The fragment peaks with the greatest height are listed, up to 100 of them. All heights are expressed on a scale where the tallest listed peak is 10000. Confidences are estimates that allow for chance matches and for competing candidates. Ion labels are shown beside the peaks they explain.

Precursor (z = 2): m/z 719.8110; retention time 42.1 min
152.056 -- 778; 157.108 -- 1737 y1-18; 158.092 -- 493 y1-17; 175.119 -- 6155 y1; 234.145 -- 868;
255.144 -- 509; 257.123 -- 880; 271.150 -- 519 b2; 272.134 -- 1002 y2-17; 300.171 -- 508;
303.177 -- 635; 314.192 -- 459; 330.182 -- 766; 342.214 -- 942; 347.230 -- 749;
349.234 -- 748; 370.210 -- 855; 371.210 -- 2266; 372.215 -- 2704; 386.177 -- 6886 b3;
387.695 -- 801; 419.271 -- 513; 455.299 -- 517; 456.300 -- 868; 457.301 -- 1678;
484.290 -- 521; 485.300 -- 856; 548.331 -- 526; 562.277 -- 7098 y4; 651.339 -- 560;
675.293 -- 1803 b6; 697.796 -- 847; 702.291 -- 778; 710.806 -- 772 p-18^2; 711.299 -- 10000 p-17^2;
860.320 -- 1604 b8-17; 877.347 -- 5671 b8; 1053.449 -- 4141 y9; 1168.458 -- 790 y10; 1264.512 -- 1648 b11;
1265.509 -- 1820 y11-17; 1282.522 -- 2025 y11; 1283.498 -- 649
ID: RNDGTMSDC[Carbamidomethyl]LNR (0.99)
Chemical formula: C53H91N21O22S2
Calculated mass: 1437.6089 Da
Precursor error: -1.0 ppm
Share of listed intensity explained: 70%
Backbone bonds with an ion: 6 of 11
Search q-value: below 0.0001
Protein: ADP-ribose pyrophosphatase (trgB, Q5LS50)
Residues whose order the peaks leave open: G4-M6, S7-D8, C9-N11

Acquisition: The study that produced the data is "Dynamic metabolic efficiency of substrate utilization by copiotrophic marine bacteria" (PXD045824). Species in the dataset: Alteromonas macleodii and Ruegeria pomeroyi DSS-3. Proteins were subjected to digestion with trypsin. Analysis was carried out on Orbitrap Fusion.